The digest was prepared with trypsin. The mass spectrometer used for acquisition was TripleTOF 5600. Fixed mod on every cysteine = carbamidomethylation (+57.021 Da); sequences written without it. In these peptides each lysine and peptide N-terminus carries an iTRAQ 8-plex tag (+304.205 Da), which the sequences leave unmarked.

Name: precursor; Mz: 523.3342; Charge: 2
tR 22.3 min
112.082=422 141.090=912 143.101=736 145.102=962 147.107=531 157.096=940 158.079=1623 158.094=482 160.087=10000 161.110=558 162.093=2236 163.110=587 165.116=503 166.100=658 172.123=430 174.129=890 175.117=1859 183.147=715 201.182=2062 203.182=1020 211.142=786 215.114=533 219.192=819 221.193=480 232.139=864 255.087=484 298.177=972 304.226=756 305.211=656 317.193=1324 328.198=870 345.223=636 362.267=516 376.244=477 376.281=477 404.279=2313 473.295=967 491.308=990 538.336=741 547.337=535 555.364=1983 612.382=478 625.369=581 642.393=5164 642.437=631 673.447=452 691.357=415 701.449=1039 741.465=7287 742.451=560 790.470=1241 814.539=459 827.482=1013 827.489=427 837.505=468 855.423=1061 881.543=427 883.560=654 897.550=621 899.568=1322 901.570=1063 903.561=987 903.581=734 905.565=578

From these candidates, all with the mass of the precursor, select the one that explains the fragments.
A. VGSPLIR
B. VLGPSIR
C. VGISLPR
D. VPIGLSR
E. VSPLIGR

E, peptide VSPLIGR. b and y ions matched in the spectrum: 3 for A, 3 for B, 3 for C, 3 for D and 9 for E.

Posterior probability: 98%
Identified fragments:
ion	m/z
y1 +R	175.117
y2 +G	232.139
y3 +I	345.223
y5 +PL	555.364
y6 +S	642.393
b1 +V	404.279
b2 +S	491.308
b4 +PL	701.449
b5 +I	814.539
y1-NH3	158.094
y2-NH3	215.114
y3-NH3	328.198
y5-NH3	538.336
y6-NH3	625.369
b2-H2O	473.295
a1	376.281
SPL internal	298.177
cleaved tag	305.211